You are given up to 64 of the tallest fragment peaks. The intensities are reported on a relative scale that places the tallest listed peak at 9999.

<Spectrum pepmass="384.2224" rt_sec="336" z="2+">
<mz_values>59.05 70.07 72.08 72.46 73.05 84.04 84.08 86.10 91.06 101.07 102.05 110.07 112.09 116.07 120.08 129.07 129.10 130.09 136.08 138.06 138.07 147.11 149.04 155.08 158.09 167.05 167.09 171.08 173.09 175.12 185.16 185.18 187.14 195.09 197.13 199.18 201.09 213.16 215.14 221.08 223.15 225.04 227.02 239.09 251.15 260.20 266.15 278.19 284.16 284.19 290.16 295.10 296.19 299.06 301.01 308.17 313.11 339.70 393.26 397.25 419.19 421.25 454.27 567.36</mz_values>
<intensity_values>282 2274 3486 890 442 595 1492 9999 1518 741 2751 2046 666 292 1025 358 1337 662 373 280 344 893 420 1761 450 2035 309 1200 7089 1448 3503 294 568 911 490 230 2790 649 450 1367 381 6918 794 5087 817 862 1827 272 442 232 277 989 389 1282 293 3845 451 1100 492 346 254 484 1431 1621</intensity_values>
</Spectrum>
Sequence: AELGHLK (0.95)
Formula: C34H58N10O10
Theoretical neutral mass: 766.4337 Da
Precursor mass error: -4.5 ppm
Bonds covered: 5 of 6
Species: Nitrospira moscoviensis
Measured neutral mass: 766.430 Da
Order not fixed by the main ion series: A1-E2
Peak assignments: 84.04 Imm-E-18, 84.08 Imm-K-17, 86.10 Imm-L/I, 102.05 Imm-E, 110.07 Imm-H, 129.10 y1-18, 130.09 y1-17, 147.11 y1, 173.09 a2, 201.09 b2, 260.20 y2, 308.17 internal LGH, 339.70 y6-18^2+, 397.25 y3, 421.25 internal LGHL, 454.27 y4, 567.36 y5

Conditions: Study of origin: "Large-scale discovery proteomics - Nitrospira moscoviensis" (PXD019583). The biological source of the sample is Nitrospira moscoviensis. The sample: run type: fraction series; strain: M-1; genome: NZ_CP011801.1; material: cells; medium: NOB mineral salts medium with nitrite; setting: membrane bioreactor, steady state; extract: soluble protein fraction, high pH reversed-phase fractionated; fraction: high pH fraction 2. The proteins had been digested by trypsin. Instrument of acquisition: Q Exactive.